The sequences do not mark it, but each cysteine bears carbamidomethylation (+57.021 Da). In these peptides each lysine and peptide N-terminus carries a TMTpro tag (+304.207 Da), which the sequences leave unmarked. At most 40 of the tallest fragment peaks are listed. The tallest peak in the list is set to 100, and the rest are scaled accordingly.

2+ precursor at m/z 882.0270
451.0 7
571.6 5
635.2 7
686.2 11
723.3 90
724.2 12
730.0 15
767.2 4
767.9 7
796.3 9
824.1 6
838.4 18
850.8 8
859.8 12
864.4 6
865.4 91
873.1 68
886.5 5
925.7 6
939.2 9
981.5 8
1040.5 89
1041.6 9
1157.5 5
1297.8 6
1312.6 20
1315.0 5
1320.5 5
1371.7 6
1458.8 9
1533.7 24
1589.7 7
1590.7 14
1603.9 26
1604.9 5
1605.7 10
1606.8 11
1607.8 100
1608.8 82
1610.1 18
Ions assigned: y4 (723.3), y5 (838.4), y7 (1371.7), y7(2+) (686.2), b4 (1040.5), b7 (1312.6), a2 (796.3), parent-18(2+) (873.1), y4 isotope (724.2), b4 isotope (1041.6)
Possible sequences:
- SKTDGSQK	probable
Formula: C57[13C]21H134N14[15N]6O24; Explained intensity: 39%; Bonds covered: 4 of 7; Protein match: Matrin-3 (MATR3, P43243); Residues: 610-617

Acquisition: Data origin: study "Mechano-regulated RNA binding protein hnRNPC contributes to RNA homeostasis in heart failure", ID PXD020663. The biological source of the sample is Homo sapiens. Proteolysis was carried out with trypsin. Peptides were fragmented with CID and the spectra were recorded on Orbitrap Fusion Lumos. Fragments were measured at unit resolution, so match them within 0.5 m/z.